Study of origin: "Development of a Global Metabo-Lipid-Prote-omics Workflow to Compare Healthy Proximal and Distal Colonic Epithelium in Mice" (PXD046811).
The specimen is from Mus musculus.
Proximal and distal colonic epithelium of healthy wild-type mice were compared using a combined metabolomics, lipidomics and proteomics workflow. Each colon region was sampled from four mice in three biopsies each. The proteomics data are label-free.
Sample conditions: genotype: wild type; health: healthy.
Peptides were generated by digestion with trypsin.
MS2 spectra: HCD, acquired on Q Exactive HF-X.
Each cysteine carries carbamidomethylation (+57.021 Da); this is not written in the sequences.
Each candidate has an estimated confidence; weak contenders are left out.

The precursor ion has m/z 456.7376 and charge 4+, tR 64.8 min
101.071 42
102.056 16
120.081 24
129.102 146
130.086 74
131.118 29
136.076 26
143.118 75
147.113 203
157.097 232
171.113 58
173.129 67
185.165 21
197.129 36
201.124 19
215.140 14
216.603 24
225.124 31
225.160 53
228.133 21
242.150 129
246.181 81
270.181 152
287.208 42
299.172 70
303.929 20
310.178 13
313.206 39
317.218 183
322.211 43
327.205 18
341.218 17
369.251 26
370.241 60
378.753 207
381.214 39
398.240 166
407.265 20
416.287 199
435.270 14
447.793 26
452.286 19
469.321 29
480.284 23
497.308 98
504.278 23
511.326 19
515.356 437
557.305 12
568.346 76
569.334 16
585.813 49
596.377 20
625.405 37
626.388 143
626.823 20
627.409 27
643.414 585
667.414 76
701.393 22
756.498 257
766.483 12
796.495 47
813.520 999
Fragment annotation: 147.113 -> y1 | 129.102 -> y1-H2O | 568.346 -> b5 | 130.086 -> y1-NH3 | 101.071 -> imm. Q | 185.165 -> a2 | 327.205 -> b3 | 102.056 -> imm. E | 310.178 -> b3-NH3
Assignment: VINQILTEMDGM[+15.9949]STKK
Estimated probability: 30%
Not ruled out: VINQILTEM[+15.9949]DGMSTKK [30%]
Too few site-determining ions to place the modification firmly.
Neutral mass: 1822.921 Da
Likely interfering peptide: VGLQVVAVK [z=2] - 157.097 -> b2 | 246.181 -> y2 | 270.181 -> b3 | 317.218 -> y3 | 398.240 -> b4 | 416.287 -> y4 | 497.308 -> b5 | 515.356 -> y5 | 596.377 -> b6 | 643.414 -> y6 | 667.414 -> b7 | 756.498 -> y7 | 766.483 -> b8 | 813.520 -> y8